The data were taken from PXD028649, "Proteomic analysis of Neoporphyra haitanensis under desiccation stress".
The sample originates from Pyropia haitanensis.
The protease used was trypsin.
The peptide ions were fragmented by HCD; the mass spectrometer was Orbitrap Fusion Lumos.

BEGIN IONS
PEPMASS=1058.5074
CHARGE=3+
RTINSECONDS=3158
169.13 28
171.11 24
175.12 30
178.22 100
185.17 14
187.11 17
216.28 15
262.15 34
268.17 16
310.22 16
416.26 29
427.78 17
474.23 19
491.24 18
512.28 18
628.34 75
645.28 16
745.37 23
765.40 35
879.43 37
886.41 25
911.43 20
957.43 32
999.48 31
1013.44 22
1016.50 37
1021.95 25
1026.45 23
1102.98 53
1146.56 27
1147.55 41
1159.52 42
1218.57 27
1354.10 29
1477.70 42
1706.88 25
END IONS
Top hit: LGVPTSSTLLYQTEFEEMMHNHPDQLR
How sure: probable
Alternatives: -
Chemical formula: C138H213N37O45S2
Matched intensity: 43%
Bond coverage: 11 of 26
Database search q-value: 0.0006
Termini: one end was not made by the enzyme
Peak labels:
  171.11 b2
  175.12 y1
  416.26 y3
  628.34 y5
  765.40 y6
  879.43 y7
  957.43 y15(2+)
  999.48 y8-NH3
  1016.50 y8
  1102.98 y17(2+)
  1147.55 y9
  1159.52 y18(2+)